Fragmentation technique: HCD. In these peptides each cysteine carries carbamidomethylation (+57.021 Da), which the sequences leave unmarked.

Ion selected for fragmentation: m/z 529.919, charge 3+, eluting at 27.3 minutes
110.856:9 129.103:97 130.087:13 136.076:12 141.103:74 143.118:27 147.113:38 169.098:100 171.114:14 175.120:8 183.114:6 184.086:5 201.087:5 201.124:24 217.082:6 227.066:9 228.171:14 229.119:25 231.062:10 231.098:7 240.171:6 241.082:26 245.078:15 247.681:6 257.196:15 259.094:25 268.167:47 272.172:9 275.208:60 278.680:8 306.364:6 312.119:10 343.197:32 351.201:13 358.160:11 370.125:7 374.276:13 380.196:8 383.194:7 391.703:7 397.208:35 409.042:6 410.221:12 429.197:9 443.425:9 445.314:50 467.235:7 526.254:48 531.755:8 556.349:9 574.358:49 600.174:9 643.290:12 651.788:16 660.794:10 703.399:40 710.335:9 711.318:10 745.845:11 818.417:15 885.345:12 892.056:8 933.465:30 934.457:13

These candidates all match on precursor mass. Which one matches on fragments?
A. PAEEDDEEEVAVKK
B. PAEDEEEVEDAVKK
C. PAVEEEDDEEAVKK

Candidate C. In terms of matched b and y ions, the counts are 7 for A, 7 for B and 18 for C.

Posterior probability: 0.99
Peak identities: 129.103 y1-H2O; 130.087 y1-NH3; 141.103 a2; 143.118 internal-AV-CO; 147.113 y1; 169.098 b2; 171.114 internal-AV; 201.087 internal-EA; 201.124 internal-VE-CO; 217.082 internal-ED-CO; 227.066 internal-ED-H2O; 228.171 internal-VK; 229.119 internal-VE; 231.062 internal-DD; 231.098 internal-EE-CO; 240.171 a3; 241.082 internal-EE-H2O; 245.078 internal-ED; 257.196 y2-H2O; 259.094 internal-EE; 268.167 b3; 275.208 y2; 278.680 y5-H2O++; 343.197 y6-H2O++; 358.160 internal-VEE; 374.276 y3; 397.208 b4; 429.197 internal-AVEE; 445.314 y4; 467.235 y8++; 526.254 b5; 531.755 y9++; 556.349 y5-H2O; 574.358 y5; 651.788 y11-H2O++; 660.794 y11++; 703.399 y6; 710.335 y12++; 745.845 y13++; 818.417 y7; 885.345 b8; 933.465 y8